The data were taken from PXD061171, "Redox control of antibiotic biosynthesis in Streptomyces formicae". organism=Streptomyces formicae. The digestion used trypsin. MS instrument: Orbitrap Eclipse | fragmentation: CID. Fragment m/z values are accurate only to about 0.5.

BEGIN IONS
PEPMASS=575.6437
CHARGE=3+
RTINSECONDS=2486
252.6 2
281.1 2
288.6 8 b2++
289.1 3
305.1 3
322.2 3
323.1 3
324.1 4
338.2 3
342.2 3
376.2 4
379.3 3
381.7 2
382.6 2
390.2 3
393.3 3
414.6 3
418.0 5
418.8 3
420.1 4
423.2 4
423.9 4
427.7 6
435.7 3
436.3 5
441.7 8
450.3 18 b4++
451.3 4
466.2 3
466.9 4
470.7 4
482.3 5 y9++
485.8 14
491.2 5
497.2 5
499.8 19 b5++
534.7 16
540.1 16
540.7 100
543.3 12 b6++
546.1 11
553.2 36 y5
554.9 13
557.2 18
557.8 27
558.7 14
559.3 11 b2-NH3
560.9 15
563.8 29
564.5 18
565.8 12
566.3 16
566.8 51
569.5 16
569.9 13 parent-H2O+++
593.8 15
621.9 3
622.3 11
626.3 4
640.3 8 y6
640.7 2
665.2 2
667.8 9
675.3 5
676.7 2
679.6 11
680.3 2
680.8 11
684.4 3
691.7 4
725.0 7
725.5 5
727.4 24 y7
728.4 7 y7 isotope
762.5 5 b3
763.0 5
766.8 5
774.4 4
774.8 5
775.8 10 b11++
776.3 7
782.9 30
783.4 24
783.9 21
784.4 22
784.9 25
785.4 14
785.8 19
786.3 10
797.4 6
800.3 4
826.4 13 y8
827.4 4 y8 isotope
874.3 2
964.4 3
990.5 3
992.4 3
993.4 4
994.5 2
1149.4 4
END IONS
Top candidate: [TMTpro]-RDWHVSSPPPSR
Estimated probability: 99%
PTMs: a TMTpro tag on the N-terminus; Molecular formula: C70[13C]7H118N22[15N]2O21; Monoisotopic mass: 1723.9079 Da; Intensity explained: 19%; Species: Streptomyces formicae; Measured neutral mass: 1723.909 Da